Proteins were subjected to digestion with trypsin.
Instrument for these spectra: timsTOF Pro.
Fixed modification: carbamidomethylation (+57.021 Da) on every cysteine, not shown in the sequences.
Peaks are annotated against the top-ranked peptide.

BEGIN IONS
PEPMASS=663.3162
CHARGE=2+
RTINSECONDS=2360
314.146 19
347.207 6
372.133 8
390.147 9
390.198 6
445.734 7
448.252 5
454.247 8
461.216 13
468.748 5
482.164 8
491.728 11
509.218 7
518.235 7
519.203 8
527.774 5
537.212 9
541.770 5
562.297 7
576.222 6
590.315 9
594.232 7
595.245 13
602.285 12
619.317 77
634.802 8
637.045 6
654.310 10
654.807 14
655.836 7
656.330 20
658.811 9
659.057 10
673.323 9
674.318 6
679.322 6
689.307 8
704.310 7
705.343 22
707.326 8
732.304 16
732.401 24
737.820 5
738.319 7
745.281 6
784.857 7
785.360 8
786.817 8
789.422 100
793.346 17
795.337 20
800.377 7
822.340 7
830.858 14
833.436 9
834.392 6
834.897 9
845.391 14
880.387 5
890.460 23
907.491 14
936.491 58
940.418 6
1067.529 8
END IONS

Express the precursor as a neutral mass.
With 1.00728 as the proton mass, (m/z − 1.00728) × 2 = 1324.618 Da.

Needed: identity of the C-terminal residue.
Arginine (R)

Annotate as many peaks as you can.
347.207: y3; 448.252: y4; 562.297: y5; 619.317: y6; 732.401: y7; 789.422: y8; 936.491: y9; 468.748: y9^2+; 1067.529: y10; 634.802: y13^2+; 390.147: b5; 537.212: b6; 594.232: b7; 707.326: b8; 602.285: y6-NH3; 372.133: b5-H2O; 519.203: b6-H2O; 576.222: b7-H2O; 689.307: b8-H2O; 509.218: a6; 679.322: a8; 654.310: prec-H2O^2+; 654.807: prec-NH3^2+

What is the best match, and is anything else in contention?
  GSGGMFGIGNTTAR - near certain, 99%

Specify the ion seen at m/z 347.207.
m/z 347.207 corresponds to y3, i.e. the last 3 residues (TAR), charge 1+.

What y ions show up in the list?
y3, y4, y5, y6, y7, y8, y9, y10 and y13.